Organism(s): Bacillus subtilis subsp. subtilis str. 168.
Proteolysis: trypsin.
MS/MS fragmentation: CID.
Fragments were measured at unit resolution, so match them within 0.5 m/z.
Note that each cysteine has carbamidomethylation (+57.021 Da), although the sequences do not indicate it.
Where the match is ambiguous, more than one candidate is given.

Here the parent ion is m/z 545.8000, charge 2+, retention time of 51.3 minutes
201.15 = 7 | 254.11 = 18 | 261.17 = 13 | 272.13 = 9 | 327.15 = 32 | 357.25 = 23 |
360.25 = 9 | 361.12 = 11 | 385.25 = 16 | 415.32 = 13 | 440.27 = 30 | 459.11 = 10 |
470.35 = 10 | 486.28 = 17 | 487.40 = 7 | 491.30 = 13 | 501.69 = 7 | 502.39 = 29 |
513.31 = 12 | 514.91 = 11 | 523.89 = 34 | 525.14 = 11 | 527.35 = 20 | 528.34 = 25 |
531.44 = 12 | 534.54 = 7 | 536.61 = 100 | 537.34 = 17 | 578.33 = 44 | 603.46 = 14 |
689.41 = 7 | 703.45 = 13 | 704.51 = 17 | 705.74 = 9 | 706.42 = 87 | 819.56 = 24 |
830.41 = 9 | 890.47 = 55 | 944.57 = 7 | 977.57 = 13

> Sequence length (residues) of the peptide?
The peptide is 10 residues long.

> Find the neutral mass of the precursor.
Evaluating 2 × (m/z − 1.00728) gives 1089.585 Da.

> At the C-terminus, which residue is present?
K = lysine.

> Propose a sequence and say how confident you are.
LSAIQSMVNK (0.99)

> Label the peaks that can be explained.
b2 = 201.15, b3-H2O = 254.11, y2 = 261.17, b3 = 272.13, a4 = 357.25, y3 = 360.25, b4 = 385.25, y4 = 491.30, b5 = 513.31, p-H2O^2 = 536.61, y5 = 578.33, y6-NH3 = 689.41, a7 = 703.45, y6 = 706.42, y7 = 819.56, b8 = 830.41, y8 = 890.47, b9 = 944.57, y9 = 977.57

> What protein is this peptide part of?
Methyl-accepting chemotaxis protein McpC (mcpC, P54576), residues 184 to 193.

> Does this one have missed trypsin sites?
Missed cleavages: none.

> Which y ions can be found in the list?
y2, y3, y4, y5, y6, y7, y8 and y9.

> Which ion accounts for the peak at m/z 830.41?
m/z 830.41 represents b8, namely the first 8 residues (LSAIQSMV), charge 1+.